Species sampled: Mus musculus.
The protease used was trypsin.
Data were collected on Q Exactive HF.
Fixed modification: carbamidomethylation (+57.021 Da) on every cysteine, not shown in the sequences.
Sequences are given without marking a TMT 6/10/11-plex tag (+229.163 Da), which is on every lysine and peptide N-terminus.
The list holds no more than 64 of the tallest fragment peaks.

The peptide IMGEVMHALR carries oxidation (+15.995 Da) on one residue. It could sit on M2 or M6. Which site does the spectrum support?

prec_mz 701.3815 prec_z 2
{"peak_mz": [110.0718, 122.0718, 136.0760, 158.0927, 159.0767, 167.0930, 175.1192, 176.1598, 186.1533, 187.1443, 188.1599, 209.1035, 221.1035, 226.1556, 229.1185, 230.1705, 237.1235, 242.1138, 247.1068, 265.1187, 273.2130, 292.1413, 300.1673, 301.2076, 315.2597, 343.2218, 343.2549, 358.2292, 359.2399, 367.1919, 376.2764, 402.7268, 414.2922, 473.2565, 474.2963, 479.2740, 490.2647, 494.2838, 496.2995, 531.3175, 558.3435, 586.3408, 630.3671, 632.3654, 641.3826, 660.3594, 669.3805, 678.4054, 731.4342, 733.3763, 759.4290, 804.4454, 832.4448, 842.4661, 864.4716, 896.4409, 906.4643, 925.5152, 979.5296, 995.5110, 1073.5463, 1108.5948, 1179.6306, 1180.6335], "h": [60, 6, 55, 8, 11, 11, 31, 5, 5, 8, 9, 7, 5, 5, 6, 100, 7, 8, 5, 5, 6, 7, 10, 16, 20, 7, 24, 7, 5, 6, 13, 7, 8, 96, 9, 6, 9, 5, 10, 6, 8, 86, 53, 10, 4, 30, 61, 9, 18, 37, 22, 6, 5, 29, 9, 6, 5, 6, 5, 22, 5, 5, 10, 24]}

The ion evidence from b2 at 474.2963, b4 at 660.3594 and b5 at 759.4290 matches a modified M6 and not a modification on M2. The modification lies on M6, hence IMGEVM(+15.99)HALR.

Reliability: 99%
Ions assigned: 110.0718 [immonium H], 158.0927 [y1-NH3], 175.1192 [y1], 230.1705 [tag ion], 315.2597 [a1], 343.2549 [b1], 359.2399 [y3], 474.2963 [b2], 479.2740 [y4-NH3], 496.2995 [y4], 531.3175 [b3], 632.3654 [a4], 660.3594 [b4], 669.3805 [p-CH4SO²⁺], 678.4054 [y6-CH4SO], 731.4342 [a5], 759.4290 [b5], 842.4661 [b6-CH4SO], 864.4716 [y8-CH4SO], 906.4643 [b6], 979.5296 [b7-CH4SO], 995.5110 [y9-CH4SO]